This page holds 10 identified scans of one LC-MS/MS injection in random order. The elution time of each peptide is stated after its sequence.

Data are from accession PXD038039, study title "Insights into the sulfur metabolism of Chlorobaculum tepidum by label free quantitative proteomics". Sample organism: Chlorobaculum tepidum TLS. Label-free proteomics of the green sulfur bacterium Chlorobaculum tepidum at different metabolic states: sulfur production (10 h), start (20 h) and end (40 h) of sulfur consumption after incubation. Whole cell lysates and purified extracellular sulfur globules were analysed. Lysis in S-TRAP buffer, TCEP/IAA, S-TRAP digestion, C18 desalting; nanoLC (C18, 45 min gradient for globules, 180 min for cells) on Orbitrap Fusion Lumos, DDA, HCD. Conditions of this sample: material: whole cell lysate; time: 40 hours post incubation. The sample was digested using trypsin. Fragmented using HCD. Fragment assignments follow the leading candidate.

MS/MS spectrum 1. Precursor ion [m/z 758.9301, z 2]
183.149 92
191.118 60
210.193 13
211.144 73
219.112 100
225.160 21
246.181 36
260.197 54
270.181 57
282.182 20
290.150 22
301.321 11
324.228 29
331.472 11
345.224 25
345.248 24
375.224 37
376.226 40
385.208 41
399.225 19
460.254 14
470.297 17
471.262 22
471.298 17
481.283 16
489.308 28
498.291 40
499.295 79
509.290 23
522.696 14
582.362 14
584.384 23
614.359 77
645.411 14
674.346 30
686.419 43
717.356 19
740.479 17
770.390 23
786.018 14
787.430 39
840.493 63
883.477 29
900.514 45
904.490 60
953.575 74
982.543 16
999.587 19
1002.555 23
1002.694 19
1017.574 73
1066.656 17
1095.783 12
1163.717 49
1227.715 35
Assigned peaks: 246.181 y2, 345.248 y3, 686.419 y7, 904.490 y9, 1017.574 y10, 509.290 y10(2+), 1227.715 y12, 614.359 y12(2+), 219.112 b2, 290.150 b3, 840.493 y9-64, 953.575 y10-64, 1066.656 y11-64, 1163.717 y12-64, 582.362 y12-64(2+), 191.118 a2, 270.181 GIV internal, 282.182 API internal, 324.228 PIL internal, 471.262 PILM(ox) internal
Matches:
#1 FAAPILM(ox)AGNGIVVK (confidence 0.99)
Retention time: 136.9 min

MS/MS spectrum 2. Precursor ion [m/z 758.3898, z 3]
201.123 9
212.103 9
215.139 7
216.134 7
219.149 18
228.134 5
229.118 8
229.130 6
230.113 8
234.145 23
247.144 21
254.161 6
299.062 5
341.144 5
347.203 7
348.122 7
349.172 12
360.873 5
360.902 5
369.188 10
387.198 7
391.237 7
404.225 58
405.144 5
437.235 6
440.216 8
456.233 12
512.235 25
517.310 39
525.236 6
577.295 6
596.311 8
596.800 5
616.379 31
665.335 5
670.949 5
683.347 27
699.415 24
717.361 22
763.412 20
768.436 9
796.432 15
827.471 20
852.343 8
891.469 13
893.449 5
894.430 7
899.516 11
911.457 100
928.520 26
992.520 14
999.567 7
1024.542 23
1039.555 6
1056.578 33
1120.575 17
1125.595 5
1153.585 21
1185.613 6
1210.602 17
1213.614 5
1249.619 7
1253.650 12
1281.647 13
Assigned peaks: 347.203 y3, 404.225 y4, 517.310 y5, 616.379 y6, 763.412 y7, 891.469 y8, 992.520 y9, 1120.575 y11, 1249.619 y12, 254.161 b2, 369.188 b3, 596.311 b5, 683.347 b6, 796.432 b7, 911.457 b8, 456.233 b8(2+), 1024.542 b9, 1153.585 b10, 577.295 b10(2+), 1210.602 b11, 1281.647 b12, 229.130 y2-17, 387.198 y4-17, 699.415 y7-64, 827.471 y8-64, 437.235 y8-18(2+), 928.520 y9-64, 1056.578 y11-64, 665.335 b6-18, 893.449 b8-18, 894.430 b8-17, 596.800 b11-18(2+), 768.436 a7, 1125.595 a10, 1253.650 a12, 201.123 SI internal, 212.103 TQ-18 internal, 228.134 LN internal, 229.118 DL internal, 230.113 TQ internal, 440.216 PDLN internal
Matches:
#1 RPDLNSIDLEGATQM(ox)VIGTAR (confidence 0.99)
Retention time: 135.3 min

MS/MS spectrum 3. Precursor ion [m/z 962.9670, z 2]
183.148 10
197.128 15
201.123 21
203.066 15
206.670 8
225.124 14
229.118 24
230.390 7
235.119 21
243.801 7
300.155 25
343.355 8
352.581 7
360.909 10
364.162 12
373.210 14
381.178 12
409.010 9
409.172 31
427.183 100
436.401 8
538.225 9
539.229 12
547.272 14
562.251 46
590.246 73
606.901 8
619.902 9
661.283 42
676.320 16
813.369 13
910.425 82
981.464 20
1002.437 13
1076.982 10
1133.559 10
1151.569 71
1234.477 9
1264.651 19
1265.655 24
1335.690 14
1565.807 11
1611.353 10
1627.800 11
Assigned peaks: 373.210 y3, 547.272 y5, 676.320 y6, 813.369 y7, 910.425 y8, 981.464 y9, 1151.569 y11, 1264.651 y12, 1335.690 y13, 225.124 b2, 427.183 b4, 590.246 b5, 661.283 b6, 1133.559 y11-18, 409.172 b4-18, 197.128 a2, 562.251 a5, 201.123 LS internal, 203.066 SD internal, 235.119 PH internal, 364.162 PHE internal, 538.225 PHESS internal, 1265.655 y12+i
Matches:
#1 (pyro)-QLSDYAIGLAPHESSPEK (confidence 0.99)
Retention time: 122.5 min

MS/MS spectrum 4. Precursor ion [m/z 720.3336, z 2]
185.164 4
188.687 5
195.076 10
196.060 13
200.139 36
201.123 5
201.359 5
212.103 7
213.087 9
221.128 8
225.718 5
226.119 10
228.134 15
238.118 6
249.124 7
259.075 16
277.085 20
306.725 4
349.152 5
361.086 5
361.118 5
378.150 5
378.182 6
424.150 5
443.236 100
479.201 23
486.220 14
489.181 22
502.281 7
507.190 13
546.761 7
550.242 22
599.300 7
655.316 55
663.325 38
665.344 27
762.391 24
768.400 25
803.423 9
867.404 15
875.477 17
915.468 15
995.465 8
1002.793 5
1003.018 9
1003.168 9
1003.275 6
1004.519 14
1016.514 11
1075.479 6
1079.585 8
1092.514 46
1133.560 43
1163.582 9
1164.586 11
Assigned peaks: 443.236 y4, 655.316 y6, 768.400 y7, 915.468 y8, 1016.514 y9, 1163.582 y10, 277.085 b2, 424.150 b3, 213.087 b2-64, 259.075 b2-18, 507.190 b4-18, 1164.586 y10+i
Matches:
#1 EM(ox)FTFLPDPNGR (confidence 0.99)
Retention time: 128.1 min

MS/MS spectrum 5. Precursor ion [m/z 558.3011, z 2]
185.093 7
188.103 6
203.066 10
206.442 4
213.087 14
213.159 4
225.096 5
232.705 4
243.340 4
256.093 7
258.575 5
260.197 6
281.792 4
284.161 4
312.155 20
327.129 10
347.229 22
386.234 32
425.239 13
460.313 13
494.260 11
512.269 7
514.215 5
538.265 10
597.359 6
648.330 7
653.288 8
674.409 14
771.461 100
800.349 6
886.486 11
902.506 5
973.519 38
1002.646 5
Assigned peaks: 260.197 y2, 347.229 y3, 460.313 y4, 674.409 y6, 771.461 y7, 386.234 y7(2+), 886.486 y8, 973.519 y9, 327.129 b4-18, 185.093 DP-28 internal, 203.066 SD internal, 213.087 DP internal, 213.159 VL internal, 312.155 PDV internal, 425.239 PDVL internal, 512.269 PDVLS internal
Matches:
#1 AASDPDVLSIK (confidence 0.99)
Retention time: 86.9 min

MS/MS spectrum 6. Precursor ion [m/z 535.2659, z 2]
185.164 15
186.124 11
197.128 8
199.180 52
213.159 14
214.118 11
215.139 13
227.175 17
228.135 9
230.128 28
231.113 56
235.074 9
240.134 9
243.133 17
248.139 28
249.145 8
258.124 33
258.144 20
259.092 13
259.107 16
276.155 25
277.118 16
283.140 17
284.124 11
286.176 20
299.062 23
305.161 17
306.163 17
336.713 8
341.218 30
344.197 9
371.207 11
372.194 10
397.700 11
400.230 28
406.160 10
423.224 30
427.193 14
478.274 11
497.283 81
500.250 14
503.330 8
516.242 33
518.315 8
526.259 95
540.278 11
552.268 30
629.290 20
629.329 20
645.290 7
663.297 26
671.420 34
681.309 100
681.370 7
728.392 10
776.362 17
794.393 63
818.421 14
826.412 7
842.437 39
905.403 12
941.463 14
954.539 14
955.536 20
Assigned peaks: 276.155 y2, 423.224 y3, 552.268 y4, 681.309 y5, 794.393 y6, 397.700 y6(2+), 941.463 y7, 258.144 y2-18, 663.297 y5-18, 258.124 b2-18, 259.107 b2-17, 371.207 b3-18, 372.194 b3-17, 500.250 b4-18, 629.290 b5-18, 776.362 b6-18, 905.403 b7-18, 248.139 a2, 526.259 p-18(2+), 215.139 IE-28 internal, 243.133 IE internal, 259.092 EE internal, 277.118 EF internal, 406.160 EEF internal
Matches:
#1 QFIEEFEK (confidence 0.99)
Retention time: 95.6 min

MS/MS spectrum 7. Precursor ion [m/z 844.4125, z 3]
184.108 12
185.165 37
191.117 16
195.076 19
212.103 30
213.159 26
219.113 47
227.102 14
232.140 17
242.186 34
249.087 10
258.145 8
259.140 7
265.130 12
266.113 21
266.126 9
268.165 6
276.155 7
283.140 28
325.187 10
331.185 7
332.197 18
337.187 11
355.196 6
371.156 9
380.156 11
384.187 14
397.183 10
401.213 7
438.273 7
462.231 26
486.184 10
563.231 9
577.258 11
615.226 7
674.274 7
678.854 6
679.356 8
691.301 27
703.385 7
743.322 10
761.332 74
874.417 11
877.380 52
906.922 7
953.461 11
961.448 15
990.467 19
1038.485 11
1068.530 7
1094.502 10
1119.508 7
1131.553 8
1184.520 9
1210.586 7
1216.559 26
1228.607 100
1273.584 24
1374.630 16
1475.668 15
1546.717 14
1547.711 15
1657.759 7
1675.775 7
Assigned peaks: 232.140 y2, 462.231 y4, 577.258 y5, 691.301 y6, 877.380 y7, 990.467 y8, 1119.508 y9, 1216.559 y10, 1273.584 y11, 1374.630 y12, 1475.668 y13, 1546.717 y14, 212.103 b2, 283.140 b3, 397.183 b4, 674.274 y6-17, 1657.759 y15-17, 195.076 b2-17, 265.130 b3-18, 266.113 b3-17, 380.156 b4-17, 184.108 a2, 325.187 NPL internal, 438.273 NPLI internal, 1547.711 y14+i
Matches:
#1 NPANPLIHQATTGPEIWNDTEGR (confidence 0.99)
Retention time: 120.0 min

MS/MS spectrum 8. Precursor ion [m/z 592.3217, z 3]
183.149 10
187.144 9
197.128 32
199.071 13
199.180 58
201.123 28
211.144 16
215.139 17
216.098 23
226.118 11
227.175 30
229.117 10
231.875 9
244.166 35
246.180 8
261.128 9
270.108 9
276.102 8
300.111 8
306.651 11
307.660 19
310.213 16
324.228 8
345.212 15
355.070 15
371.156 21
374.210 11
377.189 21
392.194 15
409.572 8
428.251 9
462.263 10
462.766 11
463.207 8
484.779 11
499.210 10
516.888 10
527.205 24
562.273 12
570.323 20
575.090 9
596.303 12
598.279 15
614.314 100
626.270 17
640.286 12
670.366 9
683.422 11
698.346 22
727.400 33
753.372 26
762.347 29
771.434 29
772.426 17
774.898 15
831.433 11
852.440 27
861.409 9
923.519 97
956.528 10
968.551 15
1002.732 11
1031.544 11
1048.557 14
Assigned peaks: 244.166 y2, 345.212 y3, 614.314 y6, 307.660 y6(2+), 727.400 y7, 923.519 y9, 462.263 y9(2+), 774.898 y14(2+), 831.433 y15(2+), 227.175 b2, 374.210 b3, 753.372 b6, 377.189 b6(2+), 852.440 b7, 1048.557 b9, 596.303 y6-18, 310.213 b3-64, 199.180 a2, 183.149 LP-28 internal, 197.128 VP internal, 211.144 LP internal, 261.128 IM(ox) internal, 270.108 PGD internal, 276.102 M(ox)Q internal, 371.156 PGDT internal, 527.205 M(ox)QNH internal, 462.766 y9(2+)+i
Matches:
#1 IIM(ox)QNHVPVLPGDTPK (confidence 0.99)
Retention time: 94.6 min

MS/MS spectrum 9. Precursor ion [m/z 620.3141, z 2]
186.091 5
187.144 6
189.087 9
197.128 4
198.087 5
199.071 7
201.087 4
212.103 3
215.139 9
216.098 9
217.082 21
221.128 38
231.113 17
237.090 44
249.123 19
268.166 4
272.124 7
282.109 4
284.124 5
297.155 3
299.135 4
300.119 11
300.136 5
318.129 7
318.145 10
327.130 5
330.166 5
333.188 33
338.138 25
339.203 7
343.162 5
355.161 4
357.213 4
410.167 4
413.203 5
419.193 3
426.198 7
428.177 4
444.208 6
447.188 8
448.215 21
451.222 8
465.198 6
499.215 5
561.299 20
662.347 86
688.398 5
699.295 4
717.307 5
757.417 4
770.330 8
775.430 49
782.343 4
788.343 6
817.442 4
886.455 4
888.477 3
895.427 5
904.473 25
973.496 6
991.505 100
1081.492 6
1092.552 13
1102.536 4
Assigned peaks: 333.188 y3, 448.215 y4, 561.299 y5, 662.347 y6, 775.430 y7, 904.473 y8, 991.505 y9, 1092.552 y10, 249.123 b2, 465.198 b4, 757.417 y7-18, 886.455 y8-18, 973.496 y9-18, 231.113 b2-18, 318.145 b3-18, 447.188 b4-18, 221.128 a2, 187.144 IT-28 internal, 189.087 TS internal, 197.128 IT-18 internal, 199.071 SE-18 internal, 215.139 IT internal, 217.082 SE internal, 300.119 TSE-18 internal, 318.129 TSE internal, 330.166 SEI internal
Matches:
#1 FTSEITIDASR (confidence 0.99)
Looks chimeric with: GASETAEAAITAM(ox), 2+, precursor 619.78. Ions: 216.098 b3, 237.090 y2, 338.138 y3, 451.222 y4, 717.307 b8, 788.343 b9
Retention time: 88.9 min

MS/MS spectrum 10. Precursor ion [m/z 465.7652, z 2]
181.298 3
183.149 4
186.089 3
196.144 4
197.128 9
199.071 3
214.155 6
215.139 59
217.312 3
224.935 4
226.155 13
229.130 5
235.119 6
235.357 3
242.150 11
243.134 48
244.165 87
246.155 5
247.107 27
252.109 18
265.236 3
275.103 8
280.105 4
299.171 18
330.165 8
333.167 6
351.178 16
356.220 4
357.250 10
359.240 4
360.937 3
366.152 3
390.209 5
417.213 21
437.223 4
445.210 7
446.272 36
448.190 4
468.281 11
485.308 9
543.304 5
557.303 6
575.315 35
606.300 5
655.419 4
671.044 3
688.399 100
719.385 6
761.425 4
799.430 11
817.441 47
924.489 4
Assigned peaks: 246.155 y2, 359.240 y3, 446.272 y4, 575.315 y5, 688.399 y6, 817.441 y7, 243.134 b2, 356.220 b3, 229.130 y2-17, 557.303 y5-18, 799.430 y7-18, 215.139 a2, 330.165 LES internal
Matches:
#1 IELESLAR (confidence 0.99)
Retention time: 92.6 min